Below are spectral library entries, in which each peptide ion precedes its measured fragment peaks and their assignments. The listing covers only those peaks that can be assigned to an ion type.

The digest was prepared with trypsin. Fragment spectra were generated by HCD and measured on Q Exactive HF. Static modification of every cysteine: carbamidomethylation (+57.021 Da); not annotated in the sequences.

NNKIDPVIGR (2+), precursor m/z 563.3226
	175.119[59] (y1)
	212.066[61] (b2-NH3)
	229.093[177] (b2)
	232.140[49] (y2)
	340.163[172] (b3-NH3)
	449.281[67] (y8++)
	453.249[56] (b4-NH3)
	470.273[147] (b4)
	541.346[999] (y5)
	554.807[217] (precursor-NH3++)
	585.300[69] (b5)
	656.374[524] (y6)
	769.456[417] (y7)
	897.553[123] (y8)
P(correct): 0.99